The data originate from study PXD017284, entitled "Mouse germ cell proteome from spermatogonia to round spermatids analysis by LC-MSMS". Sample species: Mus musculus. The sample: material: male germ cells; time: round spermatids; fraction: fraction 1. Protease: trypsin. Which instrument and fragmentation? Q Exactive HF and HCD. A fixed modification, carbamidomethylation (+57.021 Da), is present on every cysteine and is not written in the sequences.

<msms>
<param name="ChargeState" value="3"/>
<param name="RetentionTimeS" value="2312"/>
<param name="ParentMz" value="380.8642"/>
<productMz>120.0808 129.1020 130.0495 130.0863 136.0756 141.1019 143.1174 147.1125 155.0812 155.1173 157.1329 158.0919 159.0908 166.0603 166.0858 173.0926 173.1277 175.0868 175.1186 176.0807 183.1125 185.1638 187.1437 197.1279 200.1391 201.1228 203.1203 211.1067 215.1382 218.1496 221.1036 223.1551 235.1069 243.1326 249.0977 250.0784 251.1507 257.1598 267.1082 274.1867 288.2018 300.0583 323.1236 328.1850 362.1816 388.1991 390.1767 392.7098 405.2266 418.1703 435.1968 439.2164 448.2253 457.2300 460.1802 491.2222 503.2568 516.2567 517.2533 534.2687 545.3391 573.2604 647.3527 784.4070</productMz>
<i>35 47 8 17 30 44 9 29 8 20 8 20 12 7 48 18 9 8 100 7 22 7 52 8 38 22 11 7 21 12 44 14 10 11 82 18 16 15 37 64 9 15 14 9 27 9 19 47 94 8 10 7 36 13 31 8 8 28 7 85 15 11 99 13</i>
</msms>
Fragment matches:
175.1186: y1
274.1867: y2
405.2266: y3
534.2687: y4
647.3527: y5
784.4070: y6
392.7098: y6(2+)
457.2300: y7(2+)
158.0919: y1-17
257.1598: y2-17
388.1991: y3-17
516.2567: y4-18
448.2253: y7-18(2+)
211.1067: b2-17
200.1391: a2
215.1382: internal LE-28
223.1551: internal HL-28
243.1326: internal LE
249.0977: internal EH-18
251.1507: internal HL
267.1082: internal EH
Rank 1: NLEHLEMVR [very strong]
Mods: none; Precursor error: -4.3 ppm; Explained intensity: 53%; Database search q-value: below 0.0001; Organism: Mus musculus